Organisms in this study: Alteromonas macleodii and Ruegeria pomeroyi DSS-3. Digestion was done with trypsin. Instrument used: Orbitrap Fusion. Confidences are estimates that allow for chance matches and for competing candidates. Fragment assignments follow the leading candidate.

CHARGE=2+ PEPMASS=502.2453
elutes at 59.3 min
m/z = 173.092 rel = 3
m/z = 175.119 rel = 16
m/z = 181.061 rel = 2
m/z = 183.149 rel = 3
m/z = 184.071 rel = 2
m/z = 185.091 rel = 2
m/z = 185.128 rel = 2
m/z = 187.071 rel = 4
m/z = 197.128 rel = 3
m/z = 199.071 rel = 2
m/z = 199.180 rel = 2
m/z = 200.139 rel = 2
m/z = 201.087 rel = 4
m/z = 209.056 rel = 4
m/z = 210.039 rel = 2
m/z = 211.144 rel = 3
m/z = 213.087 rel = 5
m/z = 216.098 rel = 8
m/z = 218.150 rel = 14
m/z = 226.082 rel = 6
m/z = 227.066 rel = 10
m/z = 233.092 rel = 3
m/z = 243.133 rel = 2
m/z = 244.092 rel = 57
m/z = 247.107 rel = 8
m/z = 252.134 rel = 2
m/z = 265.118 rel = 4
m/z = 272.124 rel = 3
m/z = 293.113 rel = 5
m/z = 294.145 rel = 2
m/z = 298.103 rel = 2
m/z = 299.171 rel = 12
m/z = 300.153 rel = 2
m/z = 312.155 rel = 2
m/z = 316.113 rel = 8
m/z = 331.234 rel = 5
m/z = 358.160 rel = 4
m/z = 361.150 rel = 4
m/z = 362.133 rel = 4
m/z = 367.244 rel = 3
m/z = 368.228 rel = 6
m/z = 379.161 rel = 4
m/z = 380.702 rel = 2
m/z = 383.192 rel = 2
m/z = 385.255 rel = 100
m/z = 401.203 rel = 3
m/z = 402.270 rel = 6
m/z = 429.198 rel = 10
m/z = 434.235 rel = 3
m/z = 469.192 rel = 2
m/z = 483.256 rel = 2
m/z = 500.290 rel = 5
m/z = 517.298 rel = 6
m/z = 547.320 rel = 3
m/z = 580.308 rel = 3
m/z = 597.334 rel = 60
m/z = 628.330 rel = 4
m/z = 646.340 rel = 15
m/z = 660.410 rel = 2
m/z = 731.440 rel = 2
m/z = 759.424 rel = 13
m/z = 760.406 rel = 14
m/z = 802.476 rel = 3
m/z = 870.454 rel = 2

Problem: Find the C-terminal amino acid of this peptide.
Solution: Arginine (R).

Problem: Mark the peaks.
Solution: 175.119 = y(1) +R, 385.255 = y(3) +PI, 597.334 = y(5) +PD, 299.171 = y(5)^2, 380.702 = y(6)^2 +Y, 244.092 = b(3) +GGE, 367.244 = y(3)-18, 368.228 = y(3)-17, 483.256 = y(4)-17, 580.308 = y(5)-17, 226.082 = b(3)-18, 216.098 = a(3), 183.149 = internal PI-28, 185.091 = internal PD-28, 187.071 = internal GE, 211.144 = internal PI, 213.087 = internal PD, 265.118 = internal EY-28, 293.113 = internal EY

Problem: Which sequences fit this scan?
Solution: GGEYPDPIR [99%]
Further peaks fit a co-eluting peptide: DQIEDAIAK (2+, m/z 501.76): 218.150 = y(2), 331.234 = y(3), 402.270 = y(4), 517.298 = y(5), 646.340 = y(6), 759.424 = y(7)